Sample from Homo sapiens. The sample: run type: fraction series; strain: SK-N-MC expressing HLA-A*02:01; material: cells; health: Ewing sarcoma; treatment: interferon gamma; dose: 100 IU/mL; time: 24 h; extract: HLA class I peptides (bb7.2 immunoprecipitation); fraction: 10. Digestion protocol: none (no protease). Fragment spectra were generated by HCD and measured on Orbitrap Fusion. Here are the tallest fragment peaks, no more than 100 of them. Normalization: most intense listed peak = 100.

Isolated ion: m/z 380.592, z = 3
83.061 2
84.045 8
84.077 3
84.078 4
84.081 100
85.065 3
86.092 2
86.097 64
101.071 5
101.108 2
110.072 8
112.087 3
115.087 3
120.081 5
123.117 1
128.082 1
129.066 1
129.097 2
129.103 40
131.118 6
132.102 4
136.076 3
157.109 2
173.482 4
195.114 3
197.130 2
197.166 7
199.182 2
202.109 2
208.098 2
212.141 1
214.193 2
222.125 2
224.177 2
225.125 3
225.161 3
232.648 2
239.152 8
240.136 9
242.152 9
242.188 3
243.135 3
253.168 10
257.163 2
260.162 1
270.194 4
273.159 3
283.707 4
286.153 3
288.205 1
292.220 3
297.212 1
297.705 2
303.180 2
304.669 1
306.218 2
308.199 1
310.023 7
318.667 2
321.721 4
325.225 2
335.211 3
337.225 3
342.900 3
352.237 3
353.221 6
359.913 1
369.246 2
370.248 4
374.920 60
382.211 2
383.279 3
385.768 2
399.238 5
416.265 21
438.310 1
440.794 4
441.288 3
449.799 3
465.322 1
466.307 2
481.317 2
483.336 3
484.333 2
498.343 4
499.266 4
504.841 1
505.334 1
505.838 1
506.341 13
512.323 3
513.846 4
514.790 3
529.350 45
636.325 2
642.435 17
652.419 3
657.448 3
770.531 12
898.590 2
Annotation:
mz,ion
132.102,y1
260.162,y2
416.265,y3
529.350,y4
642.435,y5
321.721,y5^2
770.531,y6
385.768,y6^2
898.590,y7
449.799,y7^2
506.341,y8^2
242.188,b2
370.248,b3
498.343,b4
306.218,b5^2
504.841,b8^2
242.152,y2-H2O
243.135,y2-NH3
399.238,y3-NH3
512.323,y4-NH3
441.288,y7-NH3^2
224.177,b2-H2O
225.161,b2-NH3
352.237,b3-H2O
353.221,b3-NH3
481.317,b4-NH3
297.212,b5-H2O^2
297.705,b5-NH3^2
101.108,a1
214.193,a2
374.920,p-NH3^3
257.163,internal-QK
270.194,internal-LR
383.279,internal-ILR
483.336,internal-LQKI
84.045,Q-NH3 immonium
84.081,K-NH3 immonium
86.097,L/I immonium
101.071,Q immonium
112.087,R-NH3 immonium
Shortlist:
1. KLQKILRQL 99%
Modifications: none | Calculated mass: 1138.7550 Da | Share of listed intensity explained: 67% | Source protein: COP9 signalosome complex subunit 2 (COPS2, P61201) | Protein's organism: Homo sapiens | Order taken from the database: none